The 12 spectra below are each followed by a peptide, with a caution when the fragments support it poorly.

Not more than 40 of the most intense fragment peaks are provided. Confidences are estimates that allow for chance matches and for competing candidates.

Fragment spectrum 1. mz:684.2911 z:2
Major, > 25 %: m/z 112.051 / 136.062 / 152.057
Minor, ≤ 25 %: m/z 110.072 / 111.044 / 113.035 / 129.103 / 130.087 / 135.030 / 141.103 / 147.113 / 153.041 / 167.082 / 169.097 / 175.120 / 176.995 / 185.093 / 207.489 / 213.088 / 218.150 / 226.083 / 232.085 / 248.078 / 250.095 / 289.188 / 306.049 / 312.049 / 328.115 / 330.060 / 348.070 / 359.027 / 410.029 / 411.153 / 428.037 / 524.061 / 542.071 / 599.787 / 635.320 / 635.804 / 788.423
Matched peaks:
  147.11 y1
  218.15 y2
  289.19 y3
  788.42 y8
  169.10 b2
  129.10 y1-H2O
  130.09 y1-NH3
  599.79 y12-H3PO4^2+
  141.10 a2
First choice: APDDT(+79.97)PSESVAAK, probability 90%
Elemental formula: C53H87N14O26P | Share of listed intensity explained: 7%

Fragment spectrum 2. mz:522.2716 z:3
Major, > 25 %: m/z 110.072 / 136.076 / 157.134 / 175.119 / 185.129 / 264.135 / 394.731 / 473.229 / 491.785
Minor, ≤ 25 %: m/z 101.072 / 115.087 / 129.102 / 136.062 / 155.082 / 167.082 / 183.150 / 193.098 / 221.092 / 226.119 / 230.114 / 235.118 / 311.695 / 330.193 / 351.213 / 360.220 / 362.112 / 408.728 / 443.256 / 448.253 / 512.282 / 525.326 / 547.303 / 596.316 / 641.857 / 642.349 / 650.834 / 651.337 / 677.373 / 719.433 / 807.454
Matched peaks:
  175.12 y1
  525.33 y4
  311.70 y5^2+
  719.43 y6
  360.22 y6^2+
  185.13 b2
  394.73 y7-H3PO4^2+
  443.26 y8-H3PO4^2+
  491.79 y9-H3PO4^2+
  641.86 y12-H3PO4^2+
  677.37 y13-H3PO4^2+
  157.13 a2
  351.21 int(PPR)
  362.11 int(PPS(+79.97))
  101.07 imm. Q
First choice: LAATQPPS(+79.97)PPPPRR, probability 99%
Elemental formula: C66H110N21O21P | Share of listed intensity explained: 44%

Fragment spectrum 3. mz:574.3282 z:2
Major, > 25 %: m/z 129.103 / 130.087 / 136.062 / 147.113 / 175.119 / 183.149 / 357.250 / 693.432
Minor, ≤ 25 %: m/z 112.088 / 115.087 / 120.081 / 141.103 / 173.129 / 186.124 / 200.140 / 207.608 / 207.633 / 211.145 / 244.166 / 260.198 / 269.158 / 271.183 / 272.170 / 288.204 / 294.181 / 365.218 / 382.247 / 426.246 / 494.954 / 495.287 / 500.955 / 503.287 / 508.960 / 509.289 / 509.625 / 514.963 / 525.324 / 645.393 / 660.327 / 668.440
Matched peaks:
  147.11 y1
  260.20 y2
  357.25 y3
  668.44 y6
  200.14 b2
  129.10 y1-H2O
  130.09 y1-NH3
  269.16 b3-H3PO4
  382.25 b4-H3PO4
  693.43 b7-H3PO4
First choice: KAS(+79.97)LPTIPIK, probability 98%
Elemental formula: C50H91N12O16P | Share of listed intensity explained: 41%

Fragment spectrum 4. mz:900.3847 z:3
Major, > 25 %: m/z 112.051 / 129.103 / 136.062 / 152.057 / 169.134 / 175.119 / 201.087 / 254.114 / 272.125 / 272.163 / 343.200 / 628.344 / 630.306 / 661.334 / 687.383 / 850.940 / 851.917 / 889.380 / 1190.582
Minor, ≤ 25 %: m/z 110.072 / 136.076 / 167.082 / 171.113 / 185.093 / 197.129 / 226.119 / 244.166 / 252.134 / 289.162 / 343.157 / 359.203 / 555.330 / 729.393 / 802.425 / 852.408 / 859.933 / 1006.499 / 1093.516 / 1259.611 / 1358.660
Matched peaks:
  889.38 y7
  129.10 y1-H2O
First choice: T(+79.97)EQKEATTEGEAAAEAIPEEEEEK, probability 45%; alternatively TEQKEAT(+79.97)TEGEAAAEAIPEEEEEK, probability 10%; alternatively TEQKEATT(+79.97)EGEAAAEAIPEEEEEK, probability 5%; alternatively none of these, probability 40%

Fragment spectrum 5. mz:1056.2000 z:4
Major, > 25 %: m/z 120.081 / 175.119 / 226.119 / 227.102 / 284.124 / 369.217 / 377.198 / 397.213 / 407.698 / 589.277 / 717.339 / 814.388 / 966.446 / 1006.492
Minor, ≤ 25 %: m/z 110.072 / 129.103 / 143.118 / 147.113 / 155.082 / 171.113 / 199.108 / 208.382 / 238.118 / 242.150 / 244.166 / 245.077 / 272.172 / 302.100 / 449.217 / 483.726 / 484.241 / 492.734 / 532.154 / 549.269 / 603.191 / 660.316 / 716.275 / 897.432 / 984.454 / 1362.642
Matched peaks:
  175.12 y1
  377.20 y3
  589.28 y5
  660.32 y6
  717.34 y7
  814.39 y8
  407.70 y8^2+
  716.28 b7
  897.43 y9-H3PO4
  449.22 y9-H3PO4^2+
  984.45 y10-H3PO4
  492.73 y10-H3PO4^2+
  549.27 y11-H3PO4^2+
  143.12 int(VA-CO)
  155.08 int(PG)
  171.11 int(VA)
  199.11 int(PE-CO)
  226.12 int(PGA)
  227.10 int(PE)
  242.15 int(IQ)
  245.08 int(DE)
  284.12 int(PEG)
  302.10 int(ADD)
  484.24 int(PEGLS)
  110.07 imm. H
  120.08 imm. F
First choice: IADDEGDIQMGDDDLQFNVADHSEIPEGLST(+79.97)PGAPDMAR, probability 90%
Elemental formula: C172H266N47O71PS2 | Share of listed intensity explained: 74%

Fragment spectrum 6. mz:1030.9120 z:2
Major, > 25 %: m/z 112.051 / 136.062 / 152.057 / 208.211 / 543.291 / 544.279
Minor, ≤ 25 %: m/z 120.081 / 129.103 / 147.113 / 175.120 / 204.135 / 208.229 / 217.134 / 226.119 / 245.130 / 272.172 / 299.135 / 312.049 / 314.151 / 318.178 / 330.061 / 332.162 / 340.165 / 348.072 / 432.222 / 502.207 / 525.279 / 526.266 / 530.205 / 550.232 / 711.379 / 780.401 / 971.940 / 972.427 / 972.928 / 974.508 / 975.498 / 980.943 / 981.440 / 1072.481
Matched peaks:
  147.11 y1
  204.14 y2
  318.18 y3
  543.29 y5
  711.38 y7
  1072.48 y10
  299.14 b3
  129.10 y1-H2O
  526.27 y5-NH3
  780.40 y8-H3PO4
  974.51 y10-H3PO4
  314.15 int(SPF-H2O)
  332.16 int(SPF)
  340.17 int(PQN)
  530.21 int(PPS(+79.97)PA)
  550.23 int(PFSM(+15.99)A)
  120.08 imm. F
First choice: NSPFSM(+15.99)AS(+79.97)APPS(+79.97)PAPQNGK, probability 35%; alternatively NS(+79.97)PFSM(+15.99)ASAPPS(+79.97)PAPQNGK, probability 30%; alternatively NSPFS(+79.97)M(+15.99)ASAPPS(+79.97)PAPQNGK, probability 25%

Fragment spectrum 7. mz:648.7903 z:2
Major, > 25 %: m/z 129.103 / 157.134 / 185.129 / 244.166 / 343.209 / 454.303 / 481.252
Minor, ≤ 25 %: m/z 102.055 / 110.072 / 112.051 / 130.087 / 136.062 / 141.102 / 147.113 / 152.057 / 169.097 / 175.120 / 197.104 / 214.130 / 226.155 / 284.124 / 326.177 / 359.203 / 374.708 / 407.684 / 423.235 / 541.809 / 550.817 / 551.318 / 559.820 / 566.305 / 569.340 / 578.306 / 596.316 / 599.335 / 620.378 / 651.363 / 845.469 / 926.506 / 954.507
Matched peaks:
  147.11 y1
  454.30 y4
  214.13 b2
  129.10 y1-H2O
  130.09 y1-NH3
  620.38 y6-H3PO4
  197.10 b2-NH3
  481.25 b5-H3PO4
  578.31 b6-H3PO4
First choice: GRPST(+79.97)PS(+79.97)PPLK, probability 70%; alternatively GRPS(+79.97)TPS(+79.97)PPLK, probability 20%; alternatively GRPST(+79.97)PS(+79.97)PLPK, probability 10%

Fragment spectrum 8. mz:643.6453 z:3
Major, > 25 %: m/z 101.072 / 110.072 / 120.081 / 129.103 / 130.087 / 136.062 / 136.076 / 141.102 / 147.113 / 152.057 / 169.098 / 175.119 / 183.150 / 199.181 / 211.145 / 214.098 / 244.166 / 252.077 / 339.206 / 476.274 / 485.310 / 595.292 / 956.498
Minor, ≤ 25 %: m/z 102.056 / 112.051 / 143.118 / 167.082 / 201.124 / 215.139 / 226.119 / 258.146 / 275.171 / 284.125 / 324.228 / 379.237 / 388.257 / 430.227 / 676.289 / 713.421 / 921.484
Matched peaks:
  147.11 y1
  388.26 y4
  129.10 y1-H2O
  130.09 y1-NH3
  476.27 b4-H3PO4
  101.07 imm. Q
  102.06 imm. E
  110.07 imm. H
First choice: RLS(+79.97)HPEGAQEQIDAAVK, probability 60%; alternatively none of these, probability 40%

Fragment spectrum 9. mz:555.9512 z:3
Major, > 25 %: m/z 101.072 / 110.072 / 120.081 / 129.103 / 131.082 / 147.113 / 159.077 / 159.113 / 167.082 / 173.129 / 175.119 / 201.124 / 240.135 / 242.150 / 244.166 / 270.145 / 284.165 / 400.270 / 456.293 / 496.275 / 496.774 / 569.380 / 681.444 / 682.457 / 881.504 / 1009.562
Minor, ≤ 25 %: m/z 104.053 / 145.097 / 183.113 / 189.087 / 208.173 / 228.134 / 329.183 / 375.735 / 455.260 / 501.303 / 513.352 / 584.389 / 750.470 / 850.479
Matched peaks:
  147.11 y1
  244.17 y2
  400.27 y3
  513.35 y4
  584.39 y5
  681.44 y6
  159.08 b2
  129.10 y1-H2O
  750.47 y7-H3PO4
  375.74 y7-H3PO4^2+
  881.50 y8-H3PO4
  1009.56 y9-H3PO4
  240.14 b3-H2O
  131.08 a2
  329.18 int(SIQ)
  101.07 imm. Q
  104.05 imm. M
First choice: ASVTSIQMS(+79.97)PALRPK, probability 99%
Elemental formula: C68H121N20O24PS | Share of listed intensity explained: 42%

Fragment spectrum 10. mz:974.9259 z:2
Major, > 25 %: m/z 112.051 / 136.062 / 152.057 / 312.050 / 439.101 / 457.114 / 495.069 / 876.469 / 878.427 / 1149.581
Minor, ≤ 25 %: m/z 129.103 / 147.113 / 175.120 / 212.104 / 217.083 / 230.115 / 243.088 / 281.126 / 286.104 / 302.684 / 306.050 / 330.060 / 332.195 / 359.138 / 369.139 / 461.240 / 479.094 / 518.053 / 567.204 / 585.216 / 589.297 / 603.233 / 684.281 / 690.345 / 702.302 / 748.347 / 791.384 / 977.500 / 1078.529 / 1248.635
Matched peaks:
  147.11 y1
  332.20 y3
  461.24 y4
  589.30 y5
  690.35 y6
  791.38 y7
  878.43 y8
  977.50 y9
  1078.53 y10
  1149.58 y11
  1248.64 y12
  217.08 b2
  129.10 y1-H2O
  286.10 b3-H3PO4
  603.23 b6-H3PO4
  702.30 b7-H3PO4
First choice: SES(+79.97)STEVATVSTTQENAK, probability 40%; alternatively SESST(+79.97)EVATVSTTQENAK, probability 30%; alternatively SESS(+79.97)TEVATVSTTQENAK, probability 25%

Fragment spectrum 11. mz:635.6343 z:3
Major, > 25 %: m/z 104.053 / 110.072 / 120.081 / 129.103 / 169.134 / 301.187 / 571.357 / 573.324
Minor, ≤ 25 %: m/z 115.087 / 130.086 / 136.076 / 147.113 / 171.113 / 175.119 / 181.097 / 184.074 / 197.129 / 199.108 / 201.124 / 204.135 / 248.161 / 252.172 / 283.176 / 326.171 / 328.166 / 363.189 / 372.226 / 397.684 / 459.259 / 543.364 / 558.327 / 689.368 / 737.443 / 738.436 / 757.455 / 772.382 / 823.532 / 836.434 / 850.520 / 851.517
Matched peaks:
  147.11 y1
  204.14 y2
  301.19 y3
  372.23 y4
  459.26 y5
  558.33 y6
  689.37 y7
  836.43 y8
  129.10 b2^2+
  130.09 y1-NH3
  283.18 y3-H2O
  772.38 b7-H3PO4
  171.11 int(PT-CO)
  181.10 int(PT-H2O)
  199.11 int(PT)
  104.05 imm. M
  120.08 imm. F
First choice: KKS(+79.97)SPMMPTFMVSAPGK as its M+1 isotope, probability 90%
Elemental formula: C80H135N20O25PS3 | Share of listed intensity explained: 51%

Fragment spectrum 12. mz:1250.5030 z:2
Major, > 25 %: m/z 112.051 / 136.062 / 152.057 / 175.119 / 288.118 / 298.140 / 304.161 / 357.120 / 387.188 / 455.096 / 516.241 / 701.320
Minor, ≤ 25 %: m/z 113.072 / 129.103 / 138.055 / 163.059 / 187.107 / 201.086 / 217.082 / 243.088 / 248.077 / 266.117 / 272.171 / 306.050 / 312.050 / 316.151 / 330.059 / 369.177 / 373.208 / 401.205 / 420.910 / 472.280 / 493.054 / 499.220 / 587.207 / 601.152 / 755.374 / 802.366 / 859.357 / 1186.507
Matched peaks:
  175.12 y1
  304.16 y2
  516.24 y4
  701.32 y6
  802.37 y7
  187.11 b2
  316.15 b3
  387.19 b4
  499.22 y4-NH3
  298.14 b3-H2O
  369.18 b4-H2O
  201.09 int(EA)
  217.08 int(SE)
  288.12 int(SEA)
  401.21 int(SEAI)
First choice: VSEAISEGGDAGDEDS(+79.97)VTGQPDER, probability 85%; alternatively none of these, probability 15%
Elemental formula: C95H151N28O49P | Share of listed intensity explained: 50%

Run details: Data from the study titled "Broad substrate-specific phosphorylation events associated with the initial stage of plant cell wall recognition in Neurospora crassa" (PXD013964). This sample is of Neurospora crassa origin. Proteolysis was carried out with trypsin. Data acquired on Q Exactive.